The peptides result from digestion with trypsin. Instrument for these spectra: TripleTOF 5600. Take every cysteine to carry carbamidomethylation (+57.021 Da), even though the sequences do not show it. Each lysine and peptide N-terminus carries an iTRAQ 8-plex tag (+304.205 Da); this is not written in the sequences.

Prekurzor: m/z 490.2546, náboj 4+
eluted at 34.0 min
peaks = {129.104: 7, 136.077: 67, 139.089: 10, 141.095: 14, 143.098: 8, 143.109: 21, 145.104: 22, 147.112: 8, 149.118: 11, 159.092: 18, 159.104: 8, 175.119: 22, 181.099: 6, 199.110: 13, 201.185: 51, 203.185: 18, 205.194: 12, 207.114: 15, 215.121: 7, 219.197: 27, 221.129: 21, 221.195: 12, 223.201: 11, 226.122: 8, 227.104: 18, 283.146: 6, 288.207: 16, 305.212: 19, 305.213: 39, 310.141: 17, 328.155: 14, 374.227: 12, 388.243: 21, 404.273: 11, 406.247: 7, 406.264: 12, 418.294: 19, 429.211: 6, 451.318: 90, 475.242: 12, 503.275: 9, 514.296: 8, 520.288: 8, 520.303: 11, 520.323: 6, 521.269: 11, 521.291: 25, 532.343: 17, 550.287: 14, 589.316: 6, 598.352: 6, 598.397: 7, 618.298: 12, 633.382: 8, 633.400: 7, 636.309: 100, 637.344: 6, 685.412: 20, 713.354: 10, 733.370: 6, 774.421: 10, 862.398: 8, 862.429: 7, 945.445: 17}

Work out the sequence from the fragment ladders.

The precursor, m/z 490.2546 with charge state 4+, has neutral mass 1956.989 Da.

y series, C-terminal residue first, counted from water plus a proton (19.018):
y1 451.318: +432.300 = K(+304.21)
y2 598.397: +147.079 = F
y3 685.412: +87.015 = S
From the last y ion to the whole peptide (MH+): 1272.58 = an unresolved gap

b ions in order from the N-terminus, measured from a proton (1.007):
b1 406.264: +405.257 = T with the terminal +304.21
b2 521.291: +115.027 = D
b3 636.309: +115.018 = D
b4 733.370: +97.061 = P
b5 862.398: +129.028 = E

b 862.398 plus y 685.412 differs from the neutral mass plus two protons by 411.19 = an unresolved gap

Partial sequence: TDDPE<411.19>SFK.

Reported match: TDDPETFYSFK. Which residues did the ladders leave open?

411.19: TFY, 411.179 by calculation
The peptide's calculated mass is 1956.993 Da.

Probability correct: 99%
Ions assigned:
  451.318 y1
  598.397 y2
  685.412 y3
  406.264 b1
  521.291 b2
  636.309 b3
  733.370 b4
  862.398 b5
  503.275 b2-H2O
  618.298 b3-H2O
  945.445 b6-H2O
  136.077 Y immonium
  305.213 tag ion